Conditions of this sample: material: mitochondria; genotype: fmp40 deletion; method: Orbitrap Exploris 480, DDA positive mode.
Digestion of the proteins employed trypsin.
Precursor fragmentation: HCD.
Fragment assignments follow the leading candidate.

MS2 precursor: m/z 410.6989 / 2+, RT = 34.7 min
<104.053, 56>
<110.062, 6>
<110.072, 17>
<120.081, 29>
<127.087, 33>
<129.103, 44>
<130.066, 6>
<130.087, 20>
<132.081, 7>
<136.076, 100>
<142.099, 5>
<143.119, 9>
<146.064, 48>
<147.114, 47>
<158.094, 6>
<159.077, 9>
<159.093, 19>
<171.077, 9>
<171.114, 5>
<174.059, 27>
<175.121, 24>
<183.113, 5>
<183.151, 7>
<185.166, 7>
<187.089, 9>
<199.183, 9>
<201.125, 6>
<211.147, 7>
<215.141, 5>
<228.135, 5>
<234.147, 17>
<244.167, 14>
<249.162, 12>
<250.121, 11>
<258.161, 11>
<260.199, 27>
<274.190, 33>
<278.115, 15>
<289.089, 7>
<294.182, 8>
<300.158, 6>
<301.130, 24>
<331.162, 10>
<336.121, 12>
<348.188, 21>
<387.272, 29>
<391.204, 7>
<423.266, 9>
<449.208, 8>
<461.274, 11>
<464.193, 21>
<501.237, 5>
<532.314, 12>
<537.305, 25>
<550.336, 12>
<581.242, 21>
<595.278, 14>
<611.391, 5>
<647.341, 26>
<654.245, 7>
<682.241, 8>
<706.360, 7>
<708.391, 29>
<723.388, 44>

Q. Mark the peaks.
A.
m/z 104.053: imm M
m/z 146.064: a1
m/z 147.114: y1
m/z 129.103: y1-H2O
m/z 174.059: b1
m/z 647.341: y6
m/z 348.188: y3
m/z 130.087: y1-NH3
m/z 234.147: y2
m/z 532.314: y5
m/z 461.274: y4
m/z 331.162: y3-NH3
m/z 289.089: b2
m/z 300.158: internal-DAL

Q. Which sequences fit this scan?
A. [Acetyl]-MDALNSK - 99%

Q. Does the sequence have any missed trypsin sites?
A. The peptide contains none.

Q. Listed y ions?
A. y1, y2, y3, y4, y5 and y6.

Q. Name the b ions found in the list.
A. b1 and b2.

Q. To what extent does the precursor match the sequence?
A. With a calculated m/z of 410.6971, the error comes to +4.4 ppm.